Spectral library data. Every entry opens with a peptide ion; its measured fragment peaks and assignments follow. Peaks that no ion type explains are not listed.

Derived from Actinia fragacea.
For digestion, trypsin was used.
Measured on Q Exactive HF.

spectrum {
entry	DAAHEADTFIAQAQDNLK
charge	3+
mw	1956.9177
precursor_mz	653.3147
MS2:
* 120.081 -> 100.0 = imm. F;
* 958.387 -> 67.7 = b9+;
* 940.377 -> 52.5 = b9-H2O+;
* 887.455 -> 48.8 = y8+;
* 688.360 -> 48.4 = y6+;
* 811.321 -> 47.5 = b8+;
* 793.309 -> 39.1 = b8-H2O+;
* 799.395 -> 29.5 = y7-NH3+;
* 816.423 -> 28.4 = y7+;
* 617.325 -> 25.8 = y5+;
* 710.275 -> 21.3 = b7+;
* 129.102 -> 19.4 = y1-H2O+;
* 101.071 -> 17.2 = imm. Q;
* 200.103 -> 16.7 = internal AQ;
* 930.388 -> 16.1 = a9+;
* 524.209 -> 14.7 = b5+;
* 489.264 -> 14.6 = y4+;
* 395.166 -> 13.1 = b4+;
* 595.245 -> 12.1 = b6+;
* 147.112 -> 11.9 = y1+;
* 1072.469 -> 11.5 = b10+ isotope;
* 228.133 -> 10.6 = internal NL;
* 110.071 -> 10.4 = imm. H;
* 1071.465 -> 9.3 = b10+;
* 600.296 -> 9.2 = y5-NH3+;
* 374.240 -> 8.4 = y3+;
* 244.092 -> 7.8 = internal QD;
* 130.086 -> 7.6 = y1-NH3+
}
Estimated probability: 0.99

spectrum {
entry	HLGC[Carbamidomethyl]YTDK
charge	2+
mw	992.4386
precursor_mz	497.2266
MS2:
* 110.071 -> 100.0 = imm. H;
* 223.155 -> 41.9 = a2+;
* 251.150 -> 37.3 = b2+;
* 743.300 -> 33.7 = y6+;
* 856.384 -> 22.2 = y7+;
* 129.102 -> 22.1 = y1-H2O+;
* 147.112 -> 19.6 = y1+;
* 136.075 -> 18.0 = imm. Y;
* 130.086 -> 13.5 = y1-NH3+;
* 262.139 -> 13.2 = y2+;
* 363.186 -> 9.9 = y3+;
* 468.200 -> 9.3 = b4+;
* 526.250 -> 6.8 = y4+;
* 218.059 -> 6.2 = internal GC[Carbamidomethyl];
* 847.338 -> 6.1 = b7+;
* 631.263 -> 5.8 = b5+;
* 331.142 -> 5.4 = internal LGC[Carbamidomethyl];
* 488.224 -> 5.3 = parent-H2O++;
* 133.043 -> 4.1 = imm. C(cam);
* 714.296 -> 3.4 = b6-H2O+;
* 603.268 -> 3.3 = a5+;
* 290.160 -> 2.8 = b3-H2O+;
* 381.121 -> 2.8 = internal GC[Carbamidomethyl]Y;
* 732.307 -> 2.7 = b6+;
* 244.129 -> 2.5 = y2-H2O+;
* 686.276 -> 2.4 = y5+;
* 725.289 -> 2.1 = y6-H2O+;
* 829.326 -> 2.1 = b7-H2O+
}
Estimated probability: 0.99

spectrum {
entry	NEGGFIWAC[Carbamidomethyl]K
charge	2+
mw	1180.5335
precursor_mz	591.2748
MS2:
* 564.258 -> 100.0 = y4+;
* 216.097 -> 89.0 = a2+;
* 120.081 -> 87.7 = imm. F;
* 307.143 -> 79.0 = y2+;
* 938.452 -> 63.2 = y8+;
* 378.179 -> 56.7 = y3+;
* 244.092 -> 54.8 = b2+;
* 147.112 -> 53.8 = y1+;
* 129.102 -> 53.3 = y1-H2O+;
* 102.055 -> 50.1 = imm. E;
* 226.081 -> 36.0 = b2-H2O+;
* 677.340 -> 30.2 = y5+;
* 130.086 -> 29.8 = y1-NH3+;
* 159.091 -> 21.2 = imm. W;
* 133.043 -> 18.1 = imm. C(cam);
* 262.117 -> 17.5 = internal GGF;
* 289.132 -> 13.8 = y2-H2O+;
* 881.429 -> 12.8 = y7+;
* 824.405 -> 10.2 = y6+
}
Estimated probability: 0.99

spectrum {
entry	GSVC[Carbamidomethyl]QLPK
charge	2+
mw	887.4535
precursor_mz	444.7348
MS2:
* 645.337 -> 100.0 = y5+;
* 244.165 -> 86.8 = y2+;
* 147.112 -> 42.3 = y1+;
* 129.102 -> 33.0 = y1-H2O+;
* 402.180 -> 30.4 = internal C[Carbamidomethyl]QL;
* 744.405 -> 23.0 = y6+;
* 226.117 -> 19.9 = b3-H2O+;
* 145.061 -> 19.1 = b2+;
* 117.066 -> 18.8 = a2+;
* 357.248 -> 17.0 = y3+;
* 388.163 -> 15.9 = internal VC[Carbamidomethyl]Q;
* 485.306 -> 14.6 = y4+;
* 133.043 -> 13.4 = imm. C(cam);
* 130.086 -> 12.8 = y1-NH3+;
* 226.154 -> 12.7 = y2-H2O+;
* 468.279 -> 8.6 = y4-NH3+;
* 101.071 -> 7.4 = imm. Q;
* 372.707 -> 7.0 = y6++;
* 216.133 -> 7.0 = a3+;
* 501.248 -> 6.3 = internal VC[Carbamidomethyl]QL
}
Estimated probability: 0.99

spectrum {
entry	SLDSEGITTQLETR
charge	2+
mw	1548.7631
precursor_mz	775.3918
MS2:
* 848.445 -> 100.0 = y7+;
* 1018.551 -> 79.6 = y9+;
* 173.128 -> 64.2 = a2+;
* 201.123 -> 38.2 = b2+;
* 1349.655 -> 32.6 = y12+;
* 747.395 -> 30.2 = y6+;
* 175.119 -> 24.2 = y1+;
* 1147.585 -> 21.1 = y10+;
* 316.150 -> 21.0 = b3+;
* 961.524 -> 18.2 = y8+;
* 276.166 -> 17.3 = y2+;
* 1234.617 -> 16.9 = y11+;
* 646.349 -> 11.2 = y5+;
* 229.118 -> 10.9 = internal LD;
* 518.291 -> 9.3 = y4+;
* 274.103 -> 9.2 = internal SEG;
* 629.323 -> 6.9 = y5-NH3+;
* 589.241 -> 6.2 = b6+
}
Estimated probability: 0.99